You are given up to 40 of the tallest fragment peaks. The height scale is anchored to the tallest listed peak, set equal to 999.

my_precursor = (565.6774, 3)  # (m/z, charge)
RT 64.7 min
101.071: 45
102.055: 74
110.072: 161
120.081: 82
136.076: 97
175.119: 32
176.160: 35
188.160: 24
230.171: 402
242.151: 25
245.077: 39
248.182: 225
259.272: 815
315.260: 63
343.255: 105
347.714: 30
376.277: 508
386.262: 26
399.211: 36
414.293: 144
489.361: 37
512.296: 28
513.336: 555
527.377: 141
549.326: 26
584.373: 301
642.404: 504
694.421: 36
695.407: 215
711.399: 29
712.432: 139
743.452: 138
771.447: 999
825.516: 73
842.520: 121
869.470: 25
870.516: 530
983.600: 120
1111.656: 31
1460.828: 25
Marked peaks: immonium Q 101.071 | immonium E 102.055 | immonium H 110.072 | cleaved tag 230.171 | internal-IQ 242.151 | internal-DE 245.077 | a1 315.260 | b1 343.255 | y1 376.277 | b2 414.293 | y2 513.336 | b3 527.377 | y3 584.373 | b4 642.404 | y4-H2O 694.421 | y4-NH3 695.407 | y4 712.432 | a5 743.452 | b5 771.447 | y5 825.516 | a6 842.520 | b6 870.516 | b7 983.600 | b8 1111.656
Proposed peptides:
  [TMT6plex]-IAIDEVIQAHK[TMT6plex] (secure, 99%)
PTMs: a TMT 6/10/11-plex tag on the N-terminus and a TMT 6/10/11-plex tag on K11
Molecular formula: C71[13C]8H133N17[15N]2O21
Share of listed intensity explained: 78%
Cleavages seen: 10 of 10
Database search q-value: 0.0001
Protein: Branched-chain-amino-acid aminotransferase 2 (ilvK, P39576)
Organism: Bacillus subtilis
Residues the ladder does not order: none

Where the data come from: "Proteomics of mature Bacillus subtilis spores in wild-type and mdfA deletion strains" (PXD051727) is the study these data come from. The sample was obtained from Bacillus subtilis PY79. Sample details: strain: PY79; material: mature spores; extract: high pH reversed-phase peptide fraction; fraction: 4. The protein sample was treated with trypsin for digestion. Recorded on Orbitrap Fusion.